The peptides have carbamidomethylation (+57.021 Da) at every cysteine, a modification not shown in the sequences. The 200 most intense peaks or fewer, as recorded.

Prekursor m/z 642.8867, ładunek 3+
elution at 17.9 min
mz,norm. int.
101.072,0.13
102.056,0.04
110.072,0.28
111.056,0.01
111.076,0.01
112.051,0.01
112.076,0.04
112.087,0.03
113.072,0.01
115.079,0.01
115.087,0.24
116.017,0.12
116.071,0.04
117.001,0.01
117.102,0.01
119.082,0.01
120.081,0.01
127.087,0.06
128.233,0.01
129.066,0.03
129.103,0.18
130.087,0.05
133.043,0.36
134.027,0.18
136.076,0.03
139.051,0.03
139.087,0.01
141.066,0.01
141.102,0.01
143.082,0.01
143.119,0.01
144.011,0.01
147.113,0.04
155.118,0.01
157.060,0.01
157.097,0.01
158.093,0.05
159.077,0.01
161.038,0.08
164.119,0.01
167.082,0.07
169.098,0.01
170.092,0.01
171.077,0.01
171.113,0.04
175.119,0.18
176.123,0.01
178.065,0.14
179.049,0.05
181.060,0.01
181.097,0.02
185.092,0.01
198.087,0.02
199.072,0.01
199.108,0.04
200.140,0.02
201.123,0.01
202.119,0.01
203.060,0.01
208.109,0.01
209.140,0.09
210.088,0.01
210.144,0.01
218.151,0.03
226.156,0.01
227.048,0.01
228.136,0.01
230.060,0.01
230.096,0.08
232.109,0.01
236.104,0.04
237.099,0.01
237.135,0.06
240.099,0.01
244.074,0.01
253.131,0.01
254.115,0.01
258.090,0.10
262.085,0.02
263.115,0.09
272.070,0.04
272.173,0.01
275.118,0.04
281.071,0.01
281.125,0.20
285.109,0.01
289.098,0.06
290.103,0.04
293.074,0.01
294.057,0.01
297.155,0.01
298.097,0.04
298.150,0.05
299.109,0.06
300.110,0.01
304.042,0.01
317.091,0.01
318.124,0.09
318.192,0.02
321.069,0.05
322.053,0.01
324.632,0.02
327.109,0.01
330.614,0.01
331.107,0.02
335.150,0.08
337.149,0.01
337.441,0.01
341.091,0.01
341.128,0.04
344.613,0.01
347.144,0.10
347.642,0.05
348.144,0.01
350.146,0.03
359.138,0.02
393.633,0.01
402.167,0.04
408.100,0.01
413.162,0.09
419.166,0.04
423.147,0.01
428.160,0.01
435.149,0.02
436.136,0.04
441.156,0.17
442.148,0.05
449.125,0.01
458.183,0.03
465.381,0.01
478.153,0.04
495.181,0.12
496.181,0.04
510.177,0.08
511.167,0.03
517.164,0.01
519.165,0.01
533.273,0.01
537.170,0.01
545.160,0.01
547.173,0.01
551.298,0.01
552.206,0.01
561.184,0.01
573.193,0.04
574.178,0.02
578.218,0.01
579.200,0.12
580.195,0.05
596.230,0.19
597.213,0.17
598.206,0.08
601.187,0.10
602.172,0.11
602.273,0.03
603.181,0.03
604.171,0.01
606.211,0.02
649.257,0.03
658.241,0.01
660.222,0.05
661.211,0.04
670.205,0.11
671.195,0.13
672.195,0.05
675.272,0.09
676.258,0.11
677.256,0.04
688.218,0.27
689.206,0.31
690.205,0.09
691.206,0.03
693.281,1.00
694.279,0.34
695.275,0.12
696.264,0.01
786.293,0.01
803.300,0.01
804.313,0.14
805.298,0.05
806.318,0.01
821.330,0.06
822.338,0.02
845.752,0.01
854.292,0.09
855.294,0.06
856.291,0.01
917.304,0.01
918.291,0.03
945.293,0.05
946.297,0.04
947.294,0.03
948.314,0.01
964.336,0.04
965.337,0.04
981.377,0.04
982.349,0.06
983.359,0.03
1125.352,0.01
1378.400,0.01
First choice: (+43.01)-THCCSPCCQPTCCR (confidence 0.90)
Mods: carbamylation on the N-terminus; Precursor error: -7.0 ppm; Share of listed intensity explained: 45%; Neutral mass: 1925.638 Da; Stretches of unproven order: T1-C3
Marked peaks:
  175.119 y_1
  335.150 y_2
  495.181 y_3
  596.230 y_4
  693.281 y_5
  347.144 y_5++
  821.330 y_6
  981.377 y_7
  442.148 b_3
  602.172 b_4
  689.206 b_5
  393.633 b_6++
  158.093 y_1-NH3
  318.124 y_2-NH3
  478.153 y_3-NH3
  578.218 y_4-H2O
  579.200 y_4-NH3
  675.272 y_5-H2O
  676.258 y_5-NH3
  804.313 y_6-NH3
  402.167 y_6-H2O++
  964.336 y_7-NH3
  671.195 b_5-H2O
  341.128 internal PTC-H2O
  359.138 internal PTC
  408.100 internal CCS
  449.125 internal CCQ
  519.165 internal PTCC
  545.160 internal HCCS
  101.072 imm(Q)
  110.072 imm(H)
  112.087 imm(R-NH3)
  133.043 imm(C(cam))
  111.076 imm(H) isotope
  176.123 y_1 isotope
  347.642 y_5++ isotope
  348.144 y_5++ 2nd isotope
  496.181 y_3 isotope
  672.195 b_5-H2O isotope
  677.256 y_5-NH3 isotope
  690.205 b_5 isotope
  691.206 b_5 2nd isotope
  694.279 y_5 isotope
  822.338 y_6 isotope
  965.337 y_7-NH3 isotope

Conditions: organism=Homo sapiens. Experimental condition: material: peripheral blood mononuclear cells; treatment: inflammatory stimulation; extract: nuclear proteins; method: Q Exactive LC-MS/MS. The proteins had been digested by trypsin. Frag. method: HCD.